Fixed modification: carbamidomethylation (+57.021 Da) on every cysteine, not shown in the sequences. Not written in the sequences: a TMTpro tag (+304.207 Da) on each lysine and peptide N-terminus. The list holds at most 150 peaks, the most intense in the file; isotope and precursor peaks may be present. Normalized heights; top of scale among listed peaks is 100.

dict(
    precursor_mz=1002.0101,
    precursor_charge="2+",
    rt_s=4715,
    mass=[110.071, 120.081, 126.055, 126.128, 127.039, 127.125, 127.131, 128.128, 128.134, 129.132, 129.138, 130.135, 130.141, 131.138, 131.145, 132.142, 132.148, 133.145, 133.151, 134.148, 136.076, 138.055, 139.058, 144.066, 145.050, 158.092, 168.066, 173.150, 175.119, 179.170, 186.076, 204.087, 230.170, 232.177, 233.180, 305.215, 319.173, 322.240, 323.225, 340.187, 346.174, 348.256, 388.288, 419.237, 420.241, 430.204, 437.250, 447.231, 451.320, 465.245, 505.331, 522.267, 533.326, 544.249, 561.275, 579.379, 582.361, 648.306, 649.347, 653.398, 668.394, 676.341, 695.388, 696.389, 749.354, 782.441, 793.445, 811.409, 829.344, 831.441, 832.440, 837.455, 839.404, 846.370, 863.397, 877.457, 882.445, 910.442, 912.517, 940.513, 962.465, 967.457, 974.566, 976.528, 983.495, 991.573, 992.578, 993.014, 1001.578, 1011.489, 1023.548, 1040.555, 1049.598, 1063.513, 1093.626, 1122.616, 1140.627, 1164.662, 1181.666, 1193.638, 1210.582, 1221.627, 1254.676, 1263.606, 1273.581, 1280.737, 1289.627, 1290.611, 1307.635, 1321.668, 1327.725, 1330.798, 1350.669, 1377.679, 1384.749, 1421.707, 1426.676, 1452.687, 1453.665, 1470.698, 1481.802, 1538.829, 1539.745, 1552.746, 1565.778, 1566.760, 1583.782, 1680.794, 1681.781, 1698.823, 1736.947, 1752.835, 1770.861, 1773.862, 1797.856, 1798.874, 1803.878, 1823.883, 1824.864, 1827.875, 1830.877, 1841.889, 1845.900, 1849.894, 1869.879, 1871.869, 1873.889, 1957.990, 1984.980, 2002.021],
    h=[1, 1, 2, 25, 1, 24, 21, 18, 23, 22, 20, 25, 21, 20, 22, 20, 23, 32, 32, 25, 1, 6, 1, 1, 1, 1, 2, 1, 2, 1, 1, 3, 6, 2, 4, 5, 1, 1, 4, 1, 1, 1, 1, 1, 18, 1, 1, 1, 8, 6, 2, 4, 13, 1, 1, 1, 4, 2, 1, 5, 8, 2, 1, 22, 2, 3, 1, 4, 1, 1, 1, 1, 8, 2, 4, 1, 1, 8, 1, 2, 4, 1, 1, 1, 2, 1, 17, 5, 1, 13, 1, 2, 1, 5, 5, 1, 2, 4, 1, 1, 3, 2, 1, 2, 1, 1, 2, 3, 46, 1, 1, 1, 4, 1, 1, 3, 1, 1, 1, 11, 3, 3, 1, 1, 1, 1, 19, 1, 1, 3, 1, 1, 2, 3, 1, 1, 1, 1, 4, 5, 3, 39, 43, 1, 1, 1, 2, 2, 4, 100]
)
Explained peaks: F immonium = 120.081, tag reporter = 126.128, tag reporter = 127.125, tag reporter = 127.131, tag reporter = 128.128, tag reporter = 128.134, tag reporter = 129.132, tag reporter = 129.138, tag reporter = 130.135, tag reporter = 130.141, tag reporter = 131.138, tag reporter = 131.145, tag reporter = 132.142, tag reporter = 132.148, tag reporter = 133.145, tag reporter = 133.151, tag reporter = 134.148, Y immonium = 136.076, y1-NH3 = 158.092, y1 = 175.119, whole tag = 305.215, y3 = 319.173, PFT internal = 346.174, b1 = 420.241, y4-NH3 = 430.204, y4 = 447.231, a2 = 505.331, b2 = 533.326, y5-NH3 = 544.249, y5 = 561.275, y6 = 648.306, a3 = 668.394, b3 = 696.389, y7 = 749.354, b4 = 793.445, y8-NH3 = 846.370, y8 = 863.397, a5 = 912.517, b5 = 940.513, y9 = 962.465, p-H2O++ = 993.014, b6-H2O = 1023.548, y10 = 1063.513, b7-H2O = 1122.616, b7 = 1140.627, y11 = 1210.582, b8 = 1254.676, y12-H2O = 1289.627, y12-NH3 = 1290.611, y12 = 1307.635, y13-H2O = 1452.687, y13-NH3 = 1453.665, y13 = 1470.698, y14-H2O = 1565.778, y14-NH3 = 1566.760, y14 = 1583.782
Top hit: DLYPFTVNTSNQGSR
Certainty: 0.99
PTMs: only the fixed ones; Theoretical neutral mass: 2002.0081 Da; Bond coverage: 13 of 14; Protein: Dedicator of cytokinesis 10 (Dock10, A0ABK0KZN9); Residues: 1236-1250; Protein's organism: Rattus norvegicus; Measured neutral mass: 2002.006 Da; Order not fixed by the main ion series: G13-S14

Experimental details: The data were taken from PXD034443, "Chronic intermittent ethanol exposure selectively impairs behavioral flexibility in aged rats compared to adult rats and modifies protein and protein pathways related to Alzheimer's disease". The sample under study is from Rattus norvegicus. The sample: material: hippocampus; time: young adult (8 weeks old at start); tmt mix: ethanol gavage and water gavage rats; fraction: 6. Digestion protease: trypsin. MS used: Q Exactive HF.